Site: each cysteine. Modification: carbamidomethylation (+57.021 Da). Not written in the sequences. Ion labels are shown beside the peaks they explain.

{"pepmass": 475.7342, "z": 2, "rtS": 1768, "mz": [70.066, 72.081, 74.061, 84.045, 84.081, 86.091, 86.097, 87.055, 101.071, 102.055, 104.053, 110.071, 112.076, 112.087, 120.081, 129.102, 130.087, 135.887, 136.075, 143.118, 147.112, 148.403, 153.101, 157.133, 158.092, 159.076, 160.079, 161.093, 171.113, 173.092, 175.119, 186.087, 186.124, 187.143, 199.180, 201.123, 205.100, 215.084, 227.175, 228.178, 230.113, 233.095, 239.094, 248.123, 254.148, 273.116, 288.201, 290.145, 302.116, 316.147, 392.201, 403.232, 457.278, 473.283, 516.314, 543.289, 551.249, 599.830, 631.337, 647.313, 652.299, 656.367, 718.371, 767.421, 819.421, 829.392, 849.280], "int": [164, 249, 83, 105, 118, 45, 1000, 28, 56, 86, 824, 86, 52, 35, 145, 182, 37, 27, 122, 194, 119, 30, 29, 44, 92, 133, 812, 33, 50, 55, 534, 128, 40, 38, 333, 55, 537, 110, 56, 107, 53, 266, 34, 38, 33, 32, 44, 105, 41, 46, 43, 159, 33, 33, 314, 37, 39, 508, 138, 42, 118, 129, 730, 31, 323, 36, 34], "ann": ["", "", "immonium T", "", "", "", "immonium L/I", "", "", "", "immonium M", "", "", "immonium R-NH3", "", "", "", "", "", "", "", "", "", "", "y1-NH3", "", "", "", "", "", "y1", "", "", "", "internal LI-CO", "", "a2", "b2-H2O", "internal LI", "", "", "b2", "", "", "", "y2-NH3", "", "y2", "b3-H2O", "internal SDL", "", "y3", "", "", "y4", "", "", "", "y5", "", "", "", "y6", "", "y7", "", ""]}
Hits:
- MTSDLIDR (0.99)
Monoisotopic mass: 949.4539 Da
Error: -0.0 ppm
Share of listed intensity explained: 55%
Cleavages seen: 7 of 7
Protein match: Chaperone protein DnaK (dnaK, Q0RBC4)
Location: 280-287

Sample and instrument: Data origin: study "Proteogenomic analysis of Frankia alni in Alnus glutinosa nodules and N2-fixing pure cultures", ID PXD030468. This sample is of Frankia alni origin. The protein sample was treated with trypsin for digestion. The mass spectrometer used for acquisition was Q Exactive HF.